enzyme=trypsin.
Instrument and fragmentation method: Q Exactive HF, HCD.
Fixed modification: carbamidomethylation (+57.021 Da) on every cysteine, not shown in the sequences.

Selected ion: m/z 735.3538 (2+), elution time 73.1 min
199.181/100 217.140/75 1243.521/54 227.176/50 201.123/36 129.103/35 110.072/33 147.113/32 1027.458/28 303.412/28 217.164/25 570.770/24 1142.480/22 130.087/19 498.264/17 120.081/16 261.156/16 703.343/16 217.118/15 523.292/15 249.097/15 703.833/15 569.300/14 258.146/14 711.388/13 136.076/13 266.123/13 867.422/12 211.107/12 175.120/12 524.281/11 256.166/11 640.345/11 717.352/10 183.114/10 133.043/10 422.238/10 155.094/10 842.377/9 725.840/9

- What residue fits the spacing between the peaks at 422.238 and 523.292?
  A difference of 101.054 is observed; it matches threonine (T), residue mass 101.048.

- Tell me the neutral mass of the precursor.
  Taking the proton mass 1.00728 off the m/z and then multiplying by 2 gives 1468.693 Da.

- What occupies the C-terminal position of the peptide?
  Lysine (K)

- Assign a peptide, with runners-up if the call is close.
  LLTDCNTETFQK [secure]

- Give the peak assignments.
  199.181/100 [a2] 217.140/75 [n/a] 1243.521/54 [y10] 227.176/50 [b2] 201.123/36 [n/a] 129.103/35 [y1-H2O] 110.072/33 [n/a] 147.113/32 [y1] 1027.458/28 [y8] 303.412/28 [n/a] 217.164/25 [n/a] 570.770/24 [n/a] 1142.480/22 [y9] 130.087/19 [y1-NH3] 498.264/17 [n/a] 120.081/16 [immonium F] 261.156/16 [n/a] 703.343/16 [n/a] 217.118/15 [n/a] 523.292/15 [y4] 249.097/15 [n/a] 703.833/15 [n/a] 569.300/14 [n/a] 258.146/14 [y2-NH3] 711.388/13 [n/a] 136.076/13 [n/a] 266.123/13 [n/a] 867.422/12 [y7] 211.107/12 [n/a] 175.120/12 [n/a] 524.281/11 [n/a] 256.166/11 [n/a] 640.345/11 [n/a] 717.352/10 [n/a] 183.114/10 [n/a] 133.043/10 [immonium C(cam)] 422.238/10 [y3] 155.094/10 [n/a] 842.377/9 [n/a] 725.840/9 [n/a]

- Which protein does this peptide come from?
  Vacuolar protein sorting-associated protein 53 homolog (VPS53, Q5VIR6), residues 760 to 771.